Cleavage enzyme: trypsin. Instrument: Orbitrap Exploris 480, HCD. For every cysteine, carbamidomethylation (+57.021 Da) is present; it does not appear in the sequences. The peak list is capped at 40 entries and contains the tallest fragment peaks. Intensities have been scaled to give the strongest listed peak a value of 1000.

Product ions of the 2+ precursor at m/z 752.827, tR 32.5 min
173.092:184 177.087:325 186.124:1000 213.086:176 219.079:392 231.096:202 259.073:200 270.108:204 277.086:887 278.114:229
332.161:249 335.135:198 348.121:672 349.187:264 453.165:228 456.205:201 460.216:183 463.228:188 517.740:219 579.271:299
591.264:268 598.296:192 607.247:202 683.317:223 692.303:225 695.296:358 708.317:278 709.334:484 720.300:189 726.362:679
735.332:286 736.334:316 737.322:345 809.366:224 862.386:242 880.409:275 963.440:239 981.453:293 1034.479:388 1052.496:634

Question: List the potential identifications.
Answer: GKYTEETATAM(ox)EAS, 0.99

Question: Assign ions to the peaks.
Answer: 173.092 int TA; 177.087 y2; 186.124 b2; 213.086 int TE-H2O; 219.079 int AM(ox); 231.096 int TE; 259.073 int M(ox)E-H2O; 277.086 int M(ox)E; 332.161 b3-NH3; 348.121 int AM(ox)E; 349.187 b3; 453.165 y4; 517.740 b10-H2O++; 579.271 b5; 591.264 b11-H2O++; 708.317 b6; 809.366 b7; 862.386 b8-H2O; 880.409 b8; 963.440 b9-H2O; 981.453 b9; 1034.479 b10-H2O; 1052.496 b10